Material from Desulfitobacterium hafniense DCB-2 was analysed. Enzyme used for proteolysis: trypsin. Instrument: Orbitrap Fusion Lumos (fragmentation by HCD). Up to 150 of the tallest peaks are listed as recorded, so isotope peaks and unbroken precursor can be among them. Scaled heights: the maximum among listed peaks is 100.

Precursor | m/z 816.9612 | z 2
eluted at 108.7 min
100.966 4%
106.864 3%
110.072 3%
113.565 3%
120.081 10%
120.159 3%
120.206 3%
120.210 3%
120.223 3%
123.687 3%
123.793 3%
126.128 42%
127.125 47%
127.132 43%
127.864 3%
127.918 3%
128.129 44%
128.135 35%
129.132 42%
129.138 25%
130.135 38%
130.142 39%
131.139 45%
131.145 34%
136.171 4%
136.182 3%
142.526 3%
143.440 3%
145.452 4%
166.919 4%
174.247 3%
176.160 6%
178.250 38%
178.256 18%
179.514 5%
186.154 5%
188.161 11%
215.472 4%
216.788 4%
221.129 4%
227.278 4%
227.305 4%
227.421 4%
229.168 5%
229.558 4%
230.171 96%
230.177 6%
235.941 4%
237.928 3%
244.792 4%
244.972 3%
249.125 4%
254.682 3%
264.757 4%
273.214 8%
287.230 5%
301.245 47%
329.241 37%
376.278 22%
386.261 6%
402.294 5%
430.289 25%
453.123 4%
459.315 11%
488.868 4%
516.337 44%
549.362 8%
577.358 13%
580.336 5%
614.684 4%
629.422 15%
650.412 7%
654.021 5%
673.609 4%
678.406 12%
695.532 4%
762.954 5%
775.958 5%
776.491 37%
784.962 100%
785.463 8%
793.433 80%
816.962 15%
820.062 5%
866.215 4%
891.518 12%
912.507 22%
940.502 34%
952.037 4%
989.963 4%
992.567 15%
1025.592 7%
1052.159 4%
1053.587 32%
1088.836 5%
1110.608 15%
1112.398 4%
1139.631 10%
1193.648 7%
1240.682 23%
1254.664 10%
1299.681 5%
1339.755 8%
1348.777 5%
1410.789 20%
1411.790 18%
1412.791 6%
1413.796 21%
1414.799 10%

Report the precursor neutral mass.
Taking the proton mass 1.00728 off the m/z and then multiplying by 2 gives 1631.908 Da.

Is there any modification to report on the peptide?
Yes. Reportable: a TMT 6/10/11-plex tag on the N-terminus, oxidation on M9 and a TMT 6/10/11-plex tag on K10.

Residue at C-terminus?
K = lysine.

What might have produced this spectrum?
(+229.16)-VTFTDFLGM(+15.99)K(+229.16), 0.99

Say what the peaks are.
imm F at 120.081; reporter at 126.128; reporter at 127.125; reporter at 127.132; reporter at 128.129; reporter at 128.135; reporter at 129.132; reporter at 129.138; reporter at 130.135; reporter at 130.142; reporter at 131.139; reporter at 131.145; tag ion at 230.171; a1 at 301.245; b1 at 329.241; y1 at 376.278; a2 at 402.294; b2 at 430.289; y2-CH4SO at 459.315; y3-CH4SO at 516.337; a3 at 549.362; b3 at 577.358; y3 at 580.336; y4-CH4SO at 629.422; a4 at 650.412; b4 at 678.406; y5-CH4SO at 776.491; prec-CH4SO 2+ at 784.962; prec-CH4SO 2+ isotope at 785.463; b5 at 793.433; prec 2+ at 816.962; y6-CH4SO at 891.518; a6 at 912.507; b6 at 940.502; y7-CH4SO at 992.567; a7 at 1025.592; b7 at 1053.587; b8 at 1110.608; y8-CH4SO at 1139.631; b9-CH4SO at 1193.648; y9-CH4SO at 1240.682

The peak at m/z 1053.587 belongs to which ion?
The annotation at m/z 1053.587 is b7, which stands for the first 7 residues (VTFTDFL), charge 1+.

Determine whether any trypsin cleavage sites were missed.
Missed cleavages: none.

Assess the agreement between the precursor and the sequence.
Using the theoretical m/z of 816.9572, one obtains an error of +4.9 ppm.

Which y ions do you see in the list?
y1 and y3.